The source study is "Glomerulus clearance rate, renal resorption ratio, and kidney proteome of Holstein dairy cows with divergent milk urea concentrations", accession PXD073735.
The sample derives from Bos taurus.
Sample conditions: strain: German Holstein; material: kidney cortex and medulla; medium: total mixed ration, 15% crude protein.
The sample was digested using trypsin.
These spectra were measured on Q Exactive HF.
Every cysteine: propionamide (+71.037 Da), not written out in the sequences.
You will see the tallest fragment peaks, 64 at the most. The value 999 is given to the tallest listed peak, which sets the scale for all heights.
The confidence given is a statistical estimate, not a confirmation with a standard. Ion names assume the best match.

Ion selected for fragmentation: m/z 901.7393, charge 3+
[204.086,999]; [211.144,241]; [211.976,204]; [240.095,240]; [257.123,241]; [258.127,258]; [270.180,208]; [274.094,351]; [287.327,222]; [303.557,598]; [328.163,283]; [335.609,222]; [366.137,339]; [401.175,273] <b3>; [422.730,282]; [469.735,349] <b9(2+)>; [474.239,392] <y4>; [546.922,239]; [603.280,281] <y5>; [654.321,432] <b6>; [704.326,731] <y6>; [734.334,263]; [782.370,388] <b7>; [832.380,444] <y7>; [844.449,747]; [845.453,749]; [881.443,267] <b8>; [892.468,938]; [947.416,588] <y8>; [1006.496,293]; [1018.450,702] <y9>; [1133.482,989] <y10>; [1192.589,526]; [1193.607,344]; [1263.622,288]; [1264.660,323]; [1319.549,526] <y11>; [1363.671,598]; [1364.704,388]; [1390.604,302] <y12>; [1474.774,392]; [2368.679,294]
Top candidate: ERDPGVQVGM[Oxidation]VEAWDADQTEANNR
Assignment confidence: 99%
Elemental formula: C110H171N35O43S; Calculated mass: 2702.1991 Da; Bonds covered: 14 of 23; Stretches of unproven order: E1-D3, P4-V6, M10-E12, A21-R24